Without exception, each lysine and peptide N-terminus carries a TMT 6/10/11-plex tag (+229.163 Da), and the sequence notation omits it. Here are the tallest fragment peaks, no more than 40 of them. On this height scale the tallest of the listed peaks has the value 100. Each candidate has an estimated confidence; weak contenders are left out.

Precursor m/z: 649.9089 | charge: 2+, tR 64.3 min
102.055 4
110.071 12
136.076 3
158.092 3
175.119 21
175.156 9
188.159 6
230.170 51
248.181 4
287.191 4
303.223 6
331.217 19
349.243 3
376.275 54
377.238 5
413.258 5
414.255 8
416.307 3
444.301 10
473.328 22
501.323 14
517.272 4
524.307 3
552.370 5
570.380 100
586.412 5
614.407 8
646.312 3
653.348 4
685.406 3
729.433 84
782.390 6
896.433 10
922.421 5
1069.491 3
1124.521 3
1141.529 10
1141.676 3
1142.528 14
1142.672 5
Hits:
1) TLGIDPPK (confidence 0.99)
Chemical formula: C54[13C]8H105N11[15N]2O16
Error: +1.6 ppm
Matched intensity: 71%
Backbone bonds with an ion: 7 of 7
Protein match: 26S protease regulatory subunit 7, putative (PF3D7_1311500, Q8IEK3)
Protein positions: 190-197
Organism: Plasmodium falciparum
Specificity: one end was not made by the enzyme
Fragment ions:
- 230.170: tag ion
- 303.223: a1
- 331.217: b1
- 376.275: y1
- 416.307: a2
- 444.301: b2
- 473.328: y2
- 501.323: b3
- 552.370: y3-H2O
- 570.380: y3
- 586.412: a4
- 614.407: b4
- 685.406: y4
- 729.433: b5

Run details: The sample is from Plasmodium falciparum. Conditions of this sample: material: schizont-infected erythrocytes; genotype: PfAIP-2xFKBP-GFP with mCherry-FRB-BirA* ligase; extract: streptavidin enrichment of biotinylated proteins; method: TMT labelling, nanoLC-MS/MS Q Exactive Plus, positive DDA; mixed samples: rapalog-treated and untreated. Cleavage enzyme: trypsin.